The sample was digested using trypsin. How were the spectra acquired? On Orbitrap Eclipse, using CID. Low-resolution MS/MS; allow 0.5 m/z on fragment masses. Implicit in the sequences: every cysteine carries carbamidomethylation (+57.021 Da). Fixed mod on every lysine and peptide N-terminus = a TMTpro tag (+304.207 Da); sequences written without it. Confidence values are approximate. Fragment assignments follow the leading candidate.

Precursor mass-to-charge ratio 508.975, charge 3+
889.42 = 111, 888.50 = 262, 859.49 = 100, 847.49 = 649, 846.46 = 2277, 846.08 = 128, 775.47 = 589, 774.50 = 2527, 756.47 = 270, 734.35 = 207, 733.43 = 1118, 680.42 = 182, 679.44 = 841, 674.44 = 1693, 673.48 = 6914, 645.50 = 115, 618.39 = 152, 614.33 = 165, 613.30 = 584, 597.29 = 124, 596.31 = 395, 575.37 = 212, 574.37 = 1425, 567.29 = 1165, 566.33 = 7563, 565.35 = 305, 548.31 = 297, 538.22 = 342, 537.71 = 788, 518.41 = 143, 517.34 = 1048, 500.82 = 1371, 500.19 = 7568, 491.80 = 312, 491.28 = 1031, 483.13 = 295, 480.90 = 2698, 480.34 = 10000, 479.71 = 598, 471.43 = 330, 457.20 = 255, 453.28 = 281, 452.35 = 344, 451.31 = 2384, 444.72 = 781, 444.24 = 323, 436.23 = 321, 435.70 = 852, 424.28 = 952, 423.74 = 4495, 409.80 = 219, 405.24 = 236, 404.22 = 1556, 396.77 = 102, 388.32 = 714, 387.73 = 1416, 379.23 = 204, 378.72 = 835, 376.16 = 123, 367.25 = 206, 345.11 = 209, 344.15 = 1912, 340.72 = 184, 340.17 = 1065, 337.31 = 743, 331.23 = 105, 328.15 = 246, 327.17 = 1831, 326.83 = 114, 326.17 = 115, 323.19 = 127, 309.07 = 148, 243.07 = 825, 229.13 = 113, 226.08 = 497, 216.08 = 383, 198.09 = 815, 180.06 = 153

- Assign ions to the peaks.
  480.34 = b6++ | 566.33 = y2 | 423.74 = b5++ | 774.50 = y4-H2O | 451.31 = y1 | 846.46 = b5 | 387.73 = y4-H2O++ | 567.29 = y2 isotope | 733.43 = b4 | 340.17 = y3++ | 679.44 = y3 | 847.49 = b5 isotope | 452.35 = y1 isotope | 548.31 = y2-H2O | 734.35 = b4 isotope | 367.25 = b4++ | 680.42 = y3 isotope

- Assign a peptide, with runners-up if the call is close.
  AIEDLLDK (prob. 0.99)

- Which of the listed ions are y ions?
  y1, y2 and y3.